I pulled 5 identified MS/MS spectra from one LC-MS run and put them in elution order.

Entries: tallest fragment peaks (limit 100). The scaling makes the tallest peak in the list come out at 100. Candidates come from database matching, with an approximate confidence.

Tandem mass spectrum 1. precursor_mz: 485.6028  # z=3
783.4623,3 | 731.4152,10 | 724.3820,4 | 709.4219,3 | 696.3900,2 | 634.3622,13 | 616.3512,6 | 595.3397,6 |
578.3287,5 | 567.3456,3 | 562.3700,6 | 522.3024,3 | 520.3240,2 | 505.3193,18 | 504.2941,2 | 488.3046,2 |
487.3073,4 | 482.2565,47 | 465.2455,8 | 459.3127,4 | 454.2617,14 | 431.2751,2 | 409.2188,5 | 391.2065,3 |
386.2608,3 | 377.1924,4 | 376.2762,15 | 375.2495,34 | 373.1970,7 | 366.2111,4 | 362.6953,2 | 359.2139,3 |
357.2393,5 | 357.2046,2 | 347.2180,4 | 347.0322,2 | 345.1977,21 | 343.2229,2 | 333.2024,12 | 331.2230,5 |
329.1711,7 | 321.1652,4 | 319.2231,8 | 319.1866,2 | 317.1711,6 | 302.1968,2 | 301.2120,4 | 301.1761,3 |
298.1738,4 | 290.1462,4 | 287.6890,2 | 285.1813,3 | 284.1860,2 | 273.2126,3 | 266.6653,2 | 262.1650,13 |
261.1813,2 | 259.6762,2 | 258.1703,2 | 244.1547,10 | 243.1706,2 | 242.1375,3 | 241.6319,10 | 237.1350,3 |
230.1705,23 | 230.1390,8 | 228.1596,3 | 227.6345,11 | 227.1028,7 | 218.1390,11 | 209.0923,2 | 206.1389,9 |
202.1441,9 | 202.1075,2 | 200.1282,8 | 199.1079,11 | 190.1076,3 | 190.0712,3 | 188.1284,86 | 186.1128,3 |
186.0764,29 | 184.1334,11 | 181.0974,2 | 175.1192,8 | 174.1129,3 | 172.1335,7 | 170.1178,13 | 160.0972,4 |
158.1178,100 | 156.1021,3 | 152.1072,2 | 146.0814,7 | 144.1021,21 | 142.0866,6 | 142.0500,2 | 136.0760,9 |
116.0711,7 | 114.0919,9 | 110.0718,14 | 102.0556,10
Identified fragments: 376.2762 = y1+ +K(+229.16), 505.3193 = y2+ +E, 634.3622 = y3+ +E, 731.4152 = y4+ +P, 366.2111 = y4++, 345.1977 = b1+ +(+229.16)-D, 482.2565 = b2+ +H, 241.6319 = b2++, 595.3397 = b3+ +L, 298.1738 = b3++, 724.3820 = b4+ +E, 362.6953 = b4++, 487.3073 = y2-H2O+, 244.1547 = y2-H2O++, 616.3512 = y3-H2O+, 357.2046 = y4-H2O++, 454.2617 = a2+, 567.3456 = a3+, 696.3900 = a4+, 102.0556 = imm(E), 110.0718 = imm(H), 230.1705 = whole tag
Sequence: (+229.16)-DHLEPEEK(+229.16)
Assignment confidence: very high

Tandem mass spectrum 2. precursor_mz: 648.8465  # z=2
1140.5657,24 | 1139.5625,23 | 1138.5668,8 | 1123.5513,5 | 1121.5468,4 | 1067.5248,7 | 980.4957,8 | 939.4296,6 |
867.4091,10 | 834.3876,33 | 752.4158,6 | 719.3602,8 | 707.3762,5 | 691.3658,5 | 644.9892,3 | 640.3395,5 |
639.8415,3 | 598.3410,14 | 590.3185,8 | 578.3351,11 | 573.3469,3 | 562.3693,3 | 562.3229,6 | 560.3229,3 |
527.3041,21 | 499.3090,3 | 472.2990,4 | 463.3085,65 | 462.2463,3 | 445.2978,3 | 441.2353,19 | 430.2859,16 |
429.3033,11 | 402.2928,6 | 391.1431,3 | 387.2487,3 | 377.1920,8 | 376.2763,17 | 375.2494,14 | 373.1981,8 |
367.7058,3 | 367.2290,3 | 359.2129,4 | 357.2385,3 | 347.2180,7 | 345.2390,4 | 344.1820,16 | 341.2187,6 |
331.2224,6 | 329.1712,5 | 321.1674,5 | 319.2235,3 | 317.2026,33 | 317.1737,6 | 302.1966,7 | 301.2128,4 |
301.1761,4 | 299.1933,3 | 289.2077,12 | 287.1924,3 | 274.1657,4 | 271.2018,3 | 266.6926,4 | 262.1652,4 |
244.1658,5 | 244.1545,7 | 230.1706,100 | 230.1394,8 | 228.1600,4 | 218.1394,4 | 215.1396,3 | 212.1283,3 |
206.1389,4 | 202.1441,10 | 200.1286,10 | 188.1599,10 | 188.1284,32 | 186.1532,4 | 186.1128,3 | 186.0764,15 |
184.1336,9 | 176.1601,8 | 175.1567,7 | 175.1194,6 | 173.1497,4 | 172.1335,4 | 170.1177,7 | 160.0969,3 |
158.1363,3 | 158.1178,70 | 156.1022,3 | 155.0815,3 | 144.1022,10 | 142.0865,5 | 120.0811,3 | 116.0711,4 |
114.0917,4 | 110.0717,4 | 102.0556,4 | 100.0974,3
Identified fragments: 376.2763 = y1+ +K(+229.16), 463.3085 = y2+ +S, 578.3351 = y3+ +D, 707.3762 = y4+ +E, 867.4091 = y5+ +C(+57.02), 980.4957 = y6+ +L, 317.2026 = b1+ +(+229.16)-S, 430.2859 = b2+ +L, 590.3185 = b3+ +C(+57.02), 719.3602 = b4+ +E, 834.3876 = b5+ +D, 445.2978 = y2-H2O+, 560.3229 = y3-H2O+, 289.2077 = a1+, 402.2928 = a2+, 562.3229 = a3+, 691.3658 = a4+, 639.8415 = prec-H2O++, 640.3395 = prec-NH3++, 102.0556 = imm(E), 230.1706 = whole tag
Sequence: (+229.16)-SLC(+57.02)EDSK(+229.16)
Assignment confidence: very high

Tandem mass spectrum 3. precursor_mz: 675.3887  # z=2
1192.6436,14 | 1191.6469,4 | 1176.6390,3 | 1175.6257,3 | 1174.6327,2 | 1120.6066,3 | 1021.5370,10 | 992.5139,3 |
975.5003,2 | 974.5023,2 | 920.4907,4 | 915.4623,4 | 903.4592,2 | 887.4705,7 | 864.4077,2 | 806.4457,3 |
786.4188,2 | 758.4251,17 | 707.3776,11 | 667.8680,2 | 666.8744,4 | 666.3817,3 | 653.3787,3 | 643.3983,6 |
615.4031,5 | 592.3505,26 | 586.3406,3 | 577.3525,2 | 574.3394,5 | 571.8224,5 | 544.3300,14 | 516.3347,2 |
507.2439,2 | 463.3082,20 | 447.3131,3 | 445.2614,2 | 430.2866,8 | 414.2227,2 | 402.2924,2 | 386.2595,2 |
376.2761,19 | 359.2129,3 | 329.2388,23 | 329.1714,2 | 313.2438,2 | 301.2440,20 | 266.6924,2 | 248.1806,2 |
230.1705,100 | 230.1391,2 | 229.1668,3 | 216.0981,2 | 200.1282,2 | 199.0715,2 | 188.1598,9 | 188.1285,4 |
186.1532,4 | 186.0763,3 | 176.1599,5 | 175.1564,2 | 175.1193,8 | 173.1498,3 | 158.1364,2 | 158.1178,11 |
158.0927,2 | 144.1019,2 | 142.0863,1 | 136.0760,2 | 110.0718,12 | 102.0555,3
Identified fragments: 376.2761 = y1+ +K(+229.16), 463.3082 = y2+ +S, 592.3505 = y3+ +E, 707.3776 = y4+ +D, 806.4457 = y5+ +V, 920.4907 = y6+ +N, 1021.5370 = y7+ +T, 329.2388 = b1+ +(+229.16)-V, 430.2866 = b2+ +T, 544.3300 = b3+ +N, 643.3983 = b4+ +V, 758.4251 = b5+ +D, 887.4705 = b6+ +E, 974.5023 = b7+ +S, 574.3394 = y3-H2O+, 903.4592 = y6-NH3+, 301.2440 = a1+, 402.2924 = a2+, 516.3347 = a3+, 615.4031 = a4+, 666.3817 = prec-H2O++, 666.8744 = prec-NH3++, 216.0981 = int. TN, 102.0555 = imm(E), 230.1705 = whole tag, 975.5003 = b7+ M+1
Sequence: (+229.16)-VTNVDESK(+229.16)
Assignment confidence: very high

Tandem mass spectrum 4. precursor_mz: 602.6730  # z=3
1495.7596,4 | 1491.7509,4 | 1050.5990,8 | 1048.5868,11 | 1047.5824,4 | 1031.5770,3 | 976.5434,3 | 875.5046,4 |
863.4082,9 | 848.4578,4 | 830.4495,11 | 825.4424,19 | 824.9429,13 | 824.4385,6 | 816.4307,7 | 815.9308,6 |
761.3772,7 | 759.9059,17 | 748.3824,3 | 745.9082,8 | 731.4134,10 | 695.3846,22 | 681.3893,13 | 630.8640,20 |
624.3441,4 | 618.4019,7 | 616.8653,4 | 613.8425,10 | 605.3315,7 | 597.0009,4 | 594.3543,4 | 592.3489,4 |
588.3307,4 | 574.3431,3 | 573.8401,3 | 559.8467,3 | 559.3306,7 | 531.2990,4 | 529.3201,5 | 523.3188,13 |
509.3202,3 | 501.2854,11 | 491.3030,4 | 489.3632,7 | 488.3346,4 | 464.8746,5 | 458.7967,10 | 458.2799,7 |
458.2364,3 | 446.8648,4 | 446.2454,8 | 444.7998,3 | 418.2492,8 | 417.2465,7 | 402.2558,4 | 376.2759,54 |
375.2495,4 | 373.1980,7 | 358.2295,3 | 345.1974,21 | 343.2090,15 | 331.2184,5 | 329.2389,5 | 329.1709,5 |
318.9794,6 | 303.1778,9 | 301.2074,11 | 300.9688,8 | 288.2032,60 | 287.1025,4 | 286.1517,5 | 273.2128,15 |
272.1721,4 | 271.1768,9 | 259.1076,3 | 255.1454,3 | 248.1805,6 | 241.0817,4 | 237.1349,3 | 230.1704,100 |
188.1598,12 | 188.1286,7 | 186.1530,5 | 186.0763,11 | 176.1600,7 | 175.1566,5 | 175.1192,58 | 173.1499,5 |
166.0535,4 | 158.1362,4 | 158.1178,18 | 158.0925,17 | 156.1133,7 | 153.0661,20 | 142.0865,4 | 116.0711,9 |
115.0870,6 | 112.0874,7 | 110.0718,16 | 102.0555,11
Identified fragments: 175.1192 = y1+ +R, 288.2032 = y2+ +L, 417.2465 = y3+ +E, 761.3772 = y6+ +TNE, 624.3441 = y8++ +K(+229.16)E, 731.4134 = y10++ +TL, 345.1974 = b1+ +(+229.16)-D, 446.2454 = b2+ +T, 559.3306 = b3+ +L, 458.7967 = b4++ +K(+229.16), 523.3188 = b5++ +E, 573.8401 = b6++ +T, 630.8640 = b7++ +N, 695.3846 = b8++ +E, 759.9059 = b9++ +E, 158.0925 = y1-NH3+, 271.1768 = y2-NH3+, 418.2492 = a2+, 597.0009 = prec-NH3+++, 102.0555 = imm(E), 112.0874 = imm(R-NH3), 230.1704 = whole tag, 574.3431 = b6++ M+1
Sequence: (+229.16)-DTLK(+229.16)ETNEELR
Assignment confidence: very high

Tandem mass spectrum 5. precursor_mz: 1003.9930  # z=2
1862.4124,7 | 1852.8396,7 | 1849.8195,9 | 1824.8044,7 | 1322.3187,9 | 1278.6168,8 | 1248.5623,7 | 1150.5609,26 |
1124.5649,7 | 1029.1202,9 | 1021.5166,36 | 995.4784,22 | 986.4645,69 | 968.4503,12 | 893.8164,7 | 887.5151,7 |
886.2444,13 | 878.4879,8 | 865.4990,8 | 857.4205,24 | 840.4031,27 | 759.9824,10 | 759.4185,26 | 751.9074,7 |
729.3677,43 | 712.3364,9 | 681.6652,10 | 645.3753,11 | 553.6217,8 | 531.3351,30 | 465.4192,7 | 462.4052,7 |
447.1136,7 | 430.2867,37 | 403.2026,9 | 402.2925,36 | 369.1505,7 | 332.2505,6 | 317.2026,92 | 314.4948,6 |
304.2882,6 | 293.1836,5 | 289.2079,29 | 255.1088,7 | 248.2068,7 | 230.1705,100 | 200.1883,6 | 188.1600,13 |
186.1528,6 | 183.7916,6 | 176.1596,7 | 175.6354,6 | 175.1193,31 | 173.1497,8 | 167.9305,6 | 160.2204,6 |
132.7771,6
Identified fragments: 175.1193 = y1+ +R, 403.2026 = y4+ +GGN, 729.3677 = y8+, 857.4205 = y9+ +Q, 986.4645 = y10+ +E, 1248.5623 = y12+ +FD, 317.2026 = b1+ +(+229.16)-S, 430.2867 = b2+ +I, 531.3351 = b3+ +T, 645.3753 = b4+ +N, 759.4185 = b5+ +N, 1021.5166 = b7+ +FD, 1150.5609 = b8+ +E, 1278.6168 = b9+ +Q, 712.3364 = y8-NH3+, 840.4031 = y9-NH3+, 968.4503 = y10-H2O+, 289.2079 = a1+, 402.2925 = a2+, 995.4784 = prec-NH3++, 230.1705 = whole tag
Sequence: (+229.16)-SITNNFDEQPASAGGNR
Assignment confidence: very high

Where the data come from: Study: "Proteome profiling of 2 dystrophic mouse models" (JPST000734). Species of origin: Mus musculus. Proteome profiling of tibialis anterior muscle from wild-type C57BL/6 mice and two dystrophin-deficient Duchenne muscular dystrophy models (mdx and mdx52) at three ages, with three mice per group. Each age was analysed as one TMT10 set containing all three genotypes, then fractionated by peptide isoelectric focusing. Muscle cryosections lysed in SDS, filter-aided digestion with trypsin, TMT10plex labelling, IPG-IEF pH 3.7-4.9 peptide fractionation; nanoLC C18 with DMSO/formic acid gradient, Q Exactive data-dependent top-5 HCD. Sample details: strain: C57BL/6 background; material: tibialis anterior muscle; health: mixed: healthy and Duchenne muscular dystrophy models; multiplexed genotypes: wild type, mdx, mdx52 (3 mice each); fraction: IEF fraction 41. The sample was digested using trypsin. The instrument was Q Exactive, and the fragmentation method was HCD.